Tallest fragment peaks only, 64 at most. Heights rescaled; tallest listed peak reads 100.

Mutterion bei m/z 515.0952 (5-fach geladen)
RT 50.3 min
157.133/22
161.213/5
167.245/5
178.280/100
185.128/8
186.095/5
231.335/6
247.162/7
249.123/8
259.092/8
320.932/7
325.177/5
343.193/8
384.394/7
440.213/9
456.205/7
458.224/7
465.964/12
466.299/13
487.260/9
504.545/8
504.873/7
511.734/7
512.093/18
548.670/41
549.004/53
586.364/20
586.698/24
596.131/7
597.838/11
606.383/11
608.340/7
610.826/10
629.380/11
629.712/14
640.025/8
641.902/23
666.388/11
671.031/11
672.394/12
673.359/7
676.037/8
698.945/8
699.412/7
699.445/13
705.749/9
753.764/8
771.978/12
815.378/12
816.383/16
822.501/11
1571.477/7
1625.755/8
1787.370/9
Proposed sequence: AIDSAVEELTFIAGQKPVVTRAKK
P(correct): 90%
Elemental formula: C115H195N31O35 | Theoretical neutral mass: 2570.4432 Da | Error: -1.4 ppm | Bond coverage: 10 of 23 | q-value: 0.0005 | From protein: Large ribosomal subunit protein uL5 (rplE, P12877) | Organism: Bacillus subtilis | Observed mass: 2570.440 Da | Residues whose order the peaks leave open: A1-I2, D3-A5, G14-K24
Labelled peaks: 606.383 -> y11++ | 641.902 -> y12++ | 465.964 -> y13+++ | 771.978 -> y14++ | 822.501 -> y15++ | 548.670 -> y15+++ | 586.364 -> y16+++ | 629.380 -> y17+++ | 672.394 -> y18+++ | 185.128 -> b2 | 458.224 -> b5 | 815.378 -> b8 | 440.213 -> b5-H2O | 157.133 -> a2 | 466.299 -> y13+++ isotope | 549.004 -> y15+++ isotope | 586.698 -> y16+++ isotope | 629.712 -> y17+++ isotope

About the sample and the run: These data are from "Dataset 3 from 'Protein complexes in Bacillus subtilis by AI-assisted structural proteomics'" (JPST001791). Sample from Bacillus subtilis subsp. subtilis str. 168. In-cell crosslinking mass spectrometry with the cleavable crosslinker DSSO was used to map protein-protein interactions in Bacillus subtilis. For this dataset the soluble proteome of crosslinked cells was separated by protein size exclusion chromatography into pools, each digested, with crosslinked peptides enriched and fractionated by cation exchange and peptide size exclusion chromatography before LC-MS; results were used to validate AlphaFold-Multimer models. Proteins were proteolysed with trypsin. The instrument was Orbitrap Fusion Lumos.